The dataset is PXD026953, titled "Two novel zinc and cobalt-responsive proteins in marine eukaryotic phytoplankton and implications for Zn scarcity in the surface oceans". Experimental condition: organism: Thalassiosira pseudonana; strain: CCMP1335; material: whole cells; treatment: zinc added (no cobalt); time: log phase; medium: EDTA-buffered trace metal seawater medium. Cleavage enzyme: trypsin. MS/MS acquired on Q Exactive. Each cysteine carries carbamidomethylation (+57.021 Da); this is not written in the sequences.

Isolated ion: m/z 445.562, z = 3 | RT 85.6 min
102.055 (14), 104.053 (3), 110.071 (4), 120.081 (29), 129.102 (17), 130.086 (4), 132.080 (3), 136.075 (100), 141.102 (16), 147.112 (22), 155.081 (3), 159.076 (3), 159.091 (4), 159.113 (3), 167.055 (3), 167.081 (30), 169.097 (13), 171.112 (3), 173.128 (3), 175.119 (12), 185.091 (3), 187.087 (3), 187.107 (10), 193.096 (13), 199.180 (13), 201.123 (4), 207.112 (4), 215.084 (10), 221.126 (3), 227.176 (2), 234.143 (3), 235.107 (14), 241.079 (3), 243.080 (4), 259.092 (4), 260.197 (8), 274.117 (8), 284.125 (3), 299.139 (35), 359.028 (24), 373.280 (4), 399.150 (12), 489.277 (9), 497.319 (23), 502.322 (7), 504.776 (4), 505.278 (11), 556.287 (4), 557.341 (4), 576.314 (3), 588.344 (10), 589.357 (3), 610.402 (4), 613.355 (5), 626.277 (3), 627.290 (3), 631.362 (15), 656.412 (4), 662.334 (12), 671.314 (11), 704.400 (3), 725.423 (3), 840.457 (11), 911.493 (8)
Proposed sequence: YYPADDIPRPK, firm
PTMs: none | Matched intensity: 39% | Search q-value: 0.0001 | Precursor neutral mass: 1333.664 Da | Order taken from the database: P8-P10
Annotated peaks:
102.055 14 ?
104.053 3 ?
110.071 4 ?
120.081 29 ?
129.102 17 y1-H2O
130.086 4 y1-NH3
132.080 3 ?
136.075 100 Y immonium
141.102 16 ?
147.112 22 y1
155.081 3 ?
159.076 3 ?
159.091 4 ?
159.113 3 ?
167.055 3 ?
167.081 30 ?
169.097 13 ?
171.112 3 ?
173.128 3 ?
175.119 12 ?
185.091 3 ?
187.087 3 ?
187.107 10 ?
193.096 13 ?
199.180 13 ?
201.123 4 ?
207.112 4 ?
215.084 10 ?
221.126 3 ?
227.176 2 ?
234.143 3 ?
235.107 14 ?
241.079 3 ?
243.080 4 ?
259.092 4 ?
260.197 8 ?
274.117 8 ?
284.125 3 internal PAD
299.139 35 a2
359.028 24 ?
373.280 4 ?
399.150 12 internal PADD
489.277 9 ?
497.319 23 y4
502.322 7 ?
504.776 4 y9++
505.278 11 ?
556.287 4 ?
557.341 4 ?
576.314 3 ?
588.344 10 ?
589.357 3 ?
610.402 4 y5
613.355 5 ?
626.277 3 ?
627.290 3 ?
631.362 15 ?
656.412 4 ?
662.334 12 ?
671.314 11 ?
704.400 3 ?
725.423 3 y6
840.457 11 y7
911.493 8 y8